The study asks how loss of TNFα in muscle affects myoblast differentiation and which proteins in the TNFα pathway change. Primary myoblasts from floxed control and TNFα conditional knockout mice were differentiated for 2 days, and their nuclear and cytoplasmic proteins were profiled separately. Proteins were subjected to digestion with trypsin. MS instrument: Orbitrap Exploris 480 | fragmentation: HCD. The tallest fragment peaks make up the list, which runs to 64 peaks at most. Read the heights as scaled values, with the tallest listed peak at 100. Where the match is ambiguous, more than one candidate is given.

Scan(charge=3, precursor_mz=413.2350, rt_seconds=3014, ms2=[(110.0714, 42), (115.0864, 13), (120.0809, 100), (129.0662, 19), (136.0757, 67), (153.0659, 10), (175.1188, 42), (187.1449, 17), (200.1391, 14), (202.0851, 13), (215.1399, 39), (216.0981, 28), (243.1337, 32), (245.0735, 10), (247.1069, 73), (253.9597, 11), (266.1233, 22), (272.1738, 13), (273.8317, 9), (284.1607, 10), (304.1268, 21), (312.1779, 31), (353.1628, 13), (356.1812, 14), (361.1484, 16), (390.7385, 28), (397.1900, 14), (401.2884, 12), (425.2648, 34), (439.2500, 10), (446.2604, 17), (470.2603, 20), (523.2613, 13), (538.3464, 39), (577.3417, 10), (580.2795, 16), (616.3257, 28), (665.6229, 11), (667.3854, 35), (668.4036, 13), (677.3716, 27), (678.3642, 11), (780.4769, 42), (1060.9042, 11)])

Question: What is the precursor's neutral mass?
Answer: Subtract 1.00728 from the m/z and multiply the result by 3: 1236.683 Da.

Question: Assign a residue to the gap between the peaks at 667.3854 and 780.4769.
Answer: The residue matching the gap of 113.0915 is leucine or isoleucine (L/I), residue mass 113.0841.

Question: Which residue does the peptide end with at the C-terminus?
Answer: It is arginine (R).

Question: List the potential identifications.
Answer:
1. TNLELELIHR [high]

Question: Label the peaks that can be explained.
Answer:
110.0714: H immonium
175.1188: y1
216.0981: b2
312.1779: y2
390.7385: y6(2+)
425.2648: y3
446.2604: y7-H2O(2+)
470.2603: internal-NLEL
538.3464: y4
667.3854: y5
780.4769: y6